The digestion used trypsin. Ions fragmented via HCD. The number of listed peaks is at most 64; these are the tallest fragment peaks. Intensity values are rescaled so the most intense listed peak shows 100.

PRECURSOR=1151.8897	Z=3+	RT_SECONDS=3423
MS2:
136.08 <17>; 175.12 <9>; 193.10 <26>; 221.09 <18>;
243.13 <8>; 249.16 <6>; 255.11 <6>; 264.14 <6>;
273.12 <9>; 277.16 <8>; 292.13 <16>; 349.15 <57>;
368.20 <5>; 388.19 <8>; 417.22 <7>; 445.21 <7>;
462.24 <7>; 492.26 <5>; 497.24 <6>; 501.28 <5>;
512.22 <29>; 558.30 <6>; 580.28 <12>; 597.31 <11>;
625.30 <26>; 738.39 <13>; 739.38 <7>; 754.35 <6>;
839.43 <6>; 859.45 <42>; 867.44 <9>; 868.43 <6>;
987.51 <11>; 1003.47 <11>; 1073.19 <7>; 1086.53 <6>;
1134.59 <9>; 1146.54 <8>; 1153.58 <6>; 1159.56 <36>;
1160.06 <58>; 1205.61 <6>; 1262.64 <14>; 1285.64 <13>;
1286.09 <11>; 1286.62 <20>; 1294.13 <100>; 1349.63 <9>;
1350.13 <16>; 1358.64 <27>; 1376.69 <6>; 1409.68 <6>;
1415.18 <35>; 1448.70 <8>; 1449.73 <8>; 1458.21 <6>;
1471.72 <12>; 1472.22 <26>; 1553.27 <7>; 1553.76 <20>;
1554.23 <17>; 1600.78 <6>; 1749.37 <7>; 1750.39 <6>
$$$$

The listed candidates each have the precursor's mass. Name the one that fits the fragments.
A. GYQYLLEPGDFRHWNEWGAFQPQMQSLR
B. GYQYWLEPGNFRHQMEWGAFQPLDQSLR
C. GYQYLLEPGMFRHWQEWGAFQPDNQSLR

The answer is A, GYQYLLEPGDFRHWNEWGAFQPQMQSLR.

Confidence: 0.99
Fragment assignments:
136.08: Y immonium
175.12: y1
193.10: a2
221.09: b2
243.13: int(LE)
249.16: int(YL-CO)
264.14: int(YQ-CO)
277.16: int(YL)
292.13: int(YQ)
349.15: b3
512.22: b4
597.31: a5
625.30: b5
738.39: b6
839.43: a7
859.45: y7
867.44: b7
987.51: y8
1003.47: b16^2+
1134.59: y9
1159.56: y18^2+
1160.06: y18^2+ isotope
1205.61: y10
1262.64: y11
1294.13: y21^2+
1349.63: y22-H2O^2+
1350.13: y22-NH3^2+
1358.64: y22^2+
1415.18: y23^2+
1471.72: y24^2+
1472.22: y24^2+ isotope